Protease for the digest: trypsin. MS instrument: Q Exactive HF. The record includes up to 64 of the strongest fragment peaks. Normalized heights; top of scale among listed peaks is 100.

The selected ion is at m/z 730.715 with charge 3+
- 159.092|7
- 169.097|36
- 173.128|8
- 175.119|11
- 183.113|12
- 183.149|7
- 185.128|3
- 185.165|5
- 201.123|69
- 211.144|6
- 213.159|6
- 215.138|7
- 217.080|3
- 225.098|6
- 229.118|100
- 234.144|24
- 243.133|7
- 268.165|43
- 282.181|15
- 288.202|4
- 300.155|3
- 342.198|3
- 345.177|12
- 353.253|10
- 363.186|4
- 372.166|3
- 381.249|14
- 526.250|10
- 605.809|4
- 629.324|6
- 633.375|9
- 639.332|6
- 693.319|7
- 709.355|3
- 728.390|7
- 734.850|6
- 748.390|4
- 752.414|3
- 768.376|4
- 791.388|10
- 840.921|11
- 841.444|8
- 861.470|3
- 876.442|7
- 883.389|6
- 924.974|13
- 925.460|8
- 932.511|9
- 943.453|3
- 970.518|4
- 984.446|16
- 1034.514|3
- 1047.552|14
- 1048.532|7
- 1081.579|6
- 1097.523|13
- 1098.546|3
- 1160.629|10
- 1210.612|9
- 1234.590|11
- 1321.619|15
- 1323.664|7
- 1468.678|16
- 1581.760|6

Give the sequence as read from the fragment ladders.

In neutral form, the 3+ precursor at m/z 730.715 has a mass of 2189.123 Da.

y ladder from the C-terminus, baseline water + proton = 19.018:
y2 234.144: +215.126 = a gap, perhaps K + S
y3 363.186: +129.042 = E
y4 526.250: +163.064 = Y
y5 639.332: +113.082 = L/I
y6 768.376: +129.044 = E
y7 883.389: +115.013 = D
y8 984.446: +101.057 = T
y9 1097.523: +113.077 = L/I
y10 1234.590: +137.067 = H
y11 1321.619: +87.029 = S
y12 1468.678: +147.059 = F
y13 1581.760: +113.082 = L/I
Remainder from the last y ion to MH+: 608.37 = an unresolved gap

b series | from N-terminus | start H+ (1.007):
b2 229.118: +228.111 = a gap, perhaps D + L/I, or E + V, or M + P
b3 342.198: +113.080 = L/I

Between the cleavages of b 342.198 and y 1581.760, by the precursor mass: 267.18 = an unresolved gap

From these steps alone: [228.111]L[267.18]LFSHLTDELYE[215.126]. Mass does not tell L from I, so L stands for either.

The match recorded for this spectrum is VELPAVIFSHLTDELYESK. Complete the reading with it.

228.111 Da is VE, whose residues add up to 228.111.
267.18 Da is PAV, whose residues add up to 267.158.
215.126 Da is SK, whose residues add up to 215.127.
Whole peptide: calculated 2189.126 Da, measured 2189.123.

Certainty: 0.99
Assigned peaks:
234.144 y2 +SK
363.186 y3 +E
526.250 y4 +Y
639.332 y5 +L
768.376 y6 +E
883.389 y7 +D
984.446 y8 +T
1097.523 y9 +L
1234.590 y10 +H
1321.619 y11 +S
1468.678 y12 +F
734.850 y12²⁺
1581.760 y13 +I
791.388 y13²⁺
840.921 y14²⁺ +V
876.442 y15²⁺ +A
924.974 y16²⁺ +P
229.118 b2 +VE
342.198 b3 +L
345.177 y3-H2O
201.123 a2
169.097 internal-PA
183.149 internal-LP-CO
185.165 internal-VI-CO
211.144 internal-LP
213.159 internal-VI
215.138 internal-LT
217.080 internal-TD
225.098 internal-SH
243.133 internal-EL
268.165 internal-PAV
282.181 internal-LPA
372.166 internal-FSH
381.249 internal-LPAV